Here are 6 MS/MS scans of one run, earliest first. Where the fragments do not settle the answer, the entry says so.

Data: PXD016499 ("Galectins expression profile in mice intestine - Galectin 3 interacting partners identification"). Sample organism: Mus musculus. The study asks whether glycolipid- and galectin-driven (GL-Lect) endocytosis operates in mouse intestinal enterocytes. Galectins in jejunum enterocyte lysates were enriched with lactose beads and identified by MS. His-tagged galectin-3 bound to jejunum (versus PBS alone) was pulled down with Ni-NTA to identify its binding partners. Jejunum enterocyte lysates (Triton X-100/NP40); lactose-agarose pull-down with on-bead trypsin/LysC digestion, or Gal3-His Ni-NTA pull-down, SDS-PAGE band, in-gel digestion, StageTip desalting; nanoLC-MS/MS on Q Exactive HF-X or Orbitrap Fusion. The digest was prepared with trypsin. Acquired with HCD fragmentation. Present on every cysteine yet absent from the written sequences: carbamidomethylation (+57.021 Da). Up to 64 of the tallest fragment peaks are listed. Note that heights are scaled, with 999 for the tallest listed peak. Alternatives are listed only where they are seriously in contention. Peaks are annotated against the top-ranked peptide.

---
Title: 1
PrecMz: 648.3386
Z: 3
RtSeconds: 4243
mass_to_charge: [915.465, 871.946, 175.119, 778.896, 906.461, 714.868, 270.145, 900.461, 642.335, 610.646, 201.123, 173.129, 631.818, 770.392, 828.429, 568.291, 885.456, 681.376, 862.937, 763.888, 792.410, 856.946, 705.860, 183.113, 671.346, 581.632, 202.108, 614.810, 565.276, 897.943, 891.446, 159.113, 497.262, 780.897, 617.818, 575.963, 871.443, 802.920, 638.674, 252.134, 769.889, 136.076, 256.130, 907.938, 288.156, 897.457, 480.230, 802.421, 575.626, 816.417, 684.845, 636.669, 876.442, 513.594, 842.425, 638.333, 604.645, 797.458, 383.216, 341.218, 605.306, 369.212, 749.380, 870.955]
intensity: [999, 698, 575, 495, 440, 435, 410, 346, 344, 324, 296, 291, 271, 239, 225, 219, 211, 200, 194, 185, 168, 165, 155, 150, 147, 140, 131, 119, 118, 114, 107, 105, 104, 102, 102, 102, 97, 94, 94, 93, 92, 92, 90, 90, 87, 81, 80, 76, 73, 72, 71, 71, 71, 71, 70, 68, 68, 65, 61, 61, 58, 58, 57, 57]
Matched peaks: 175.119 (y1 +R); 383.216 (y3 +AH); 497.262 (y4 +N); 568.291 (y5 +A); 681.376 (y6 +I); 565.276 (y10++); 614.810 (y11++ +V); 671.346 (y12++ +I); 714.868 (y13++ +S); 778.896 (y14++ +Q); 828.429 (y15++ +V); 871.946 (y16++ +S); 581.632 (y16+++); 915.465 (y17++ +S); 610.646 (y17+++); 201.123 (b2 +IS); 288.156 (b3 +S); 480.230 (y4-NH3); 705.860 (y13-H2O++); 769.889 (y14-H2O++); 770.392 (y14-NH3++); 862.937 (y16-H2O++); 906.461 (y17-H2O++); 183.113 (b2-H2O); 270.145 (b3-H2O); 369.212 (b4-H2O); 876.442 (b17-NH3++); 173.129 (a2); 642.335 (parent-H2O+++)
Interpretation: ISSVQSIVPALEIANAHR and a calcium ion in place of two protons (+37.947 Da), position not fixed by the fragments (probable)

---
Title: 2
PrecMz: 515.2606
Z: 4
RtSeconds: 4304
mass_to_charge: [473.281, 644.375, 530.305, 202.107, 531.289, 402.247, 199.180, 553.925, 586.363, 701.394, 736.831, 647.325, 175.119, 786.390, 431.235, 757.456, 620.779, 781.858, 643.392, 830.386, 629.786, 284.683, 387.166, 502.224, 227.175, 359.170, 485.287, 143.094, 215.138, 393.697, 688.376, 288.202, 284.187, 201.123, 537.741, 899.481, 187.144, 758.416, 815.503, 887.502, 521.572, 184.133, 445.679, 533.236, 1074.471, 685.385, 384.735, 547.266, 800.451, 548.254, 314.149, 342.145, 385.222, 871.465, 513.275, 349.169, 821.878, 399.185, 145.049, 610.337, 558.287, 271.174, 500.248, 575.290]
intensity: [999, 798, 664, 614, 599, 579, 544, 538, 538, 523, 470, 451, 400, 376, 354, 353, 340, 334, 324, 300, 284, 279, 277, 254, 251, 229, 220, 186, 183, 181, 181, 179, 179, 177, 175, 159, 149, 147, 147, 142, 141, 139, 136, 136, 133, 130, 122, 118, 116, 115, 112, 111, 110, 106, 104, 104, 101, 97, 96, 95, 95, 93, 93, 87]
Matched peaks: 175.119 (y1 +R); 288.202 (y2 +I); 402.247 (y3 +N); 473.281 (y4 +A); 586.363 (y5 +I); 701.394 (y6 +D); 800.451 (y7 +V); 887.502 (y8 +S); 781.858 (y14++); 830.386 (y15++ +P); 227.175 (b2 +IL); 1074.471 (b10); 271.174 (y2-NH3); 385.222 (y3-NH3); 821.878 (y15-NH3++); 199.180 (a2); 399.185 (int. PSVD)
Interpretation: ILATPPQEDAPSVDIANIR with a calcium ion in place of two protons (+37.947 Da) (unlocalised) (probable)

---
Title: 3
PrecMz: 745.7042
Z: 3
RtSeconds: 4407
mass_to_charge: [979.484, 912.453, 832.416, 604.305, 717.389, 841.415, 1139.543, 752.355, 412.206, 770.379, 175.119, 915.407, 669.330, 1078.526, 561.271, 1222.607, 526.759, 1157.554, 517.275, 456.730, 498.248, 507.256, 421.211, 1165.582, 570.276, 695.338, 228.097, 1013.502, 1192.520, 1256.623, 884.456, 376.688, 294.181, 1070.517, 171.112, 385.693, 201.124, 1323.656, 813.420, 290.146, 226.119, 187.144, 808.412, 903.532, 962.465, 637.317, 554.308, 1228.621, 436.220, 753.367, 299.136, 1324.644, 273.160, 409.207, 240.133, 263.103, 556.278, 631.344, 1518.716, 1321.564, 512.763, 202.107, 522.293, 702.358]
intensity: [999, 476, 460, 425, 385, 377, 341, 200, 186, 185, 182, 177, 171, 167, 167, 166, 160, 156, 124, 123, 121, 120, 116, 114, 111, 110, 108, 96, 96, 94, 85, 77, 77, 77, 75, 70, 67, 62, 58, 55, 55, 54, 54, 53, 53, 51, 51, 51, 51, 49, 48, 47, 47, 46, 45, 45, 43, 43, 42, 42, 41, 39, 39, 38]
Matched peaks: 175.119 (y1 +R); 290.146 (y2 +D); 517.275 (y4 +NL); 604.305 (y5 +S); 717.389 (y6 +I); 832.416 (y7 +D); 979.484 (y8 +F); 1165.582 (y10 +SV); 1222.607 (y11 +G); 1323.656 (y12 +T); 554.308 (b6); 669.330 (b7 +D); 770.379 (b8 +T); 385.693 (b8++); 841.415 (b9 +A); 421.211 (b9++); 912.453 (b10 +A); 456.730 (b10++); 1013.502 (b11 +T); 507.256 (b11++); 1070.517 (b12 +G); 1157.554 (b13 +S); 1256.623 (b14 +V); 1518.716 (b16 +FD); 962.465 (y8-NH3); 376.688 (b8-H2O++); 412.206 (b9-H2O++); 498.248 (b11-H2O++); 526.759 (b12-H2O++); 1139.543 (b13-H2O); 570.276 (b13-H2O++); 813.420 (a9); 884.456 (a10); 1228.621 (a14); 201.124 (int. IS); 263.103 (int. FD)
Interpretation: (+26.02)-RGTGGVDTAATGSVFDISNLDR (possible)

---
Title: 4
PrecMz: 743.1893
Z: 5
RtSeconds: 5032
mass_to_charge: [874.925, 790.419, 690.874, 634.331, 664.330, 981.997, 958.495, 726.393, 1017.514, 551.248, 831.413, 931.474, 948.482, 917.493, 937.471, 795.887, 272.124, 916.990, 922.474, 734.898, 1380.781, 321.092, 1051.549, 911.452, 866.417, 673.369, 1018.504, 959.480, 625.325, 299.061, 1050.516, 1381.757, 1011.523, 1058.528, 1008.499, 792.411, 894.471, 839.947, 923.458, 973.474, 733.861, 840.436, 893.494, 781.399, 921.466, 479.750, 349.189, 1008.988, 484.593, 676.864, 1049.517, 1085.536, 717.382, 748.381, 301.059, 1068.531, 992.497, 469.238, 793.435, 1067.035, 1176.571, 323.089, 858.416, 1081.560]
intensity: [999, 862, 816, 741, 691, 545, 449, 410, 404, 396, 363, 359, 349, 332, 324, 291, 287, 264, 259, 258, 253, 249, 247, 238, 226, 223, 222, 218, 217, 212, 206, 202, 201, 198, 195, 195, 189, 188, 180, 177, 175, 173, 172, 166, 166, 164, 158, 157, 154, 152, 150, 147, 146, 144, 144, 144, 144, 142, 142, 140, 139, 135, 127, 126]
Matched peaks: none
Interpretation: unknown

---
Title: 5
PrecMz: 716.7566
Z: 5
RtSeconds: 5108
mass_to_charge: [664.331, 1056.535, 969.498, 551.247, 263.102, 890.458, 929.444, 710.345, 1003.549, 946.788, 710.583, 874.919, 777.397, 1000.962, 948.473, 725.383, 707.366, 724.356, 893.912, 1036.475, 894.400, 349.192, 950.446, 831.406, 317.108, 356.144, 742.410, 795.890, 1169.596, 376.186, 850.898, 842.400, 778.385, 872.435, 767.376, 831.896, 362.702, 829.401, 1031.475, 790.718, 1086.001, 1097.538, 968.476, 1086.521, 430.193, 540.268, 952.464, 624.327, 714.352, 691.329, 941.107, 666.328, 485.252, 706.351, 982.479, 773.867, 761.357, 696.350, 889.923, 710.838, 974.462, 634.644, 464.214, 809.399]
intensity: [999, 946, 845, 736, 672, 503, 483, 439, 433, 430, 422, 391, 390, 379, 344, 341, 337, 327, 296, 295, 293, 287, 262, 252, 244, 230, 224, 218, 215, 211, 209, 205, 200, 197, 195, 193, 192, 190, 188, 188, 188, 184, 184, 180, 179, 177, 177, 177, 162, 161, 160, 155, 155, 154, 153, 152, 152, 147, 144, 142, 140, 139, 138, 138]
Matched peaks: none
Interpretation: no reliable match

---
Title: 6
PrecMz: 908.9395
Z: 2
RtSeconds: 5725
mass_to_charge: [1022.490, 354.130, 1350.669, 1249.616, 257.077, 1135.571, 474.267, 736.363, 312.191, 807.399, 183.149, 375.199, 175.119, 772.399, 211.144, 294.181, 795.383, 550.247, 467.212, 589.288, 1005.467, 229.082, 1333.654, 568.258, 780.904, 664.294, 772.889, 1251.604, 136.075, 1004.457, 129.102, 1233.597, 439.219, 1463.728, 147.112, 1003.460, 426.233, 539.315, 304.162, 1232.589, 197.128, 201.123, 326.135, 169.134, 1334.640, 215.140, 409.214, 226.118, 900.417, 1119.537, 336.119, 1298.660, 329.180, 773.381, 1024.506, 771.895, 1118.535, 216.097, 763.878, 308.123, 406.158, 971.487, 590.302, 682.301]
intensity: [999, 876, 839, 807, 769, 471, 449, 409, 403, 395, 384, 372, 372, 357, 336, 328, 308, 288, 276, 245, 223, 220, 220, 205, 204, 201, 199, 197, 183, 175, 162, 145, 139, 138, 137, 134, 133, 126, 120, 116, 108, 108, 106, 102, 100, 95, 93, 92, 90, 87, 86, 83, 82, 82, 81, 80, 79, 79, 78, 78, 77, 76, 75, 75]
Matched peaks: 175.119 (y1 +R); 304.162 (y2 +E); 375.199 (y3 +A); 474.267 (y4 +V); 589.288 (y5 +D); 736.363 (y6 +F); 807.399 (y7 +A); 1022.490 (y9 +NT); 1135.571 (y10 +L); 1249.616 (y11 +N); 1350.669 (y12 +T); 780.904 (y14++ +PL); 257.077 (b2 +(+26.02)-DD); 354.130 (b3 +P); 467.212 (b4 +L); 568.258 (b5 +T); 682.301 (b6 +N); 795.383 (b7 +L); 1005.467 (y9-NH3); 1232.589 (y11-NH3); 771.895 (y14-H2O++); 336.119 (b3-H2O); 550.247 (b5-H2O); 664.294 (b6-H2O); 229.082 (a2); 326.135 (a3); 439.219 (a4); 183.149 (int. PL-CO); 197.128 (int. LT-H2O); 211.144 (int. PL); 215.140 (int. LT); 216.097 (int. TN); 294.181 (int. PLT-H2O); 312.191 (int. PLT); 329.180 (int. LTN); 426.233 (int. PLTN); 539.315 (int. PLTNL); 1233.597 (y11-NH3 isotope)
Interpretation: (+26.02)-DDPLTNLNTAFDVAER (probable)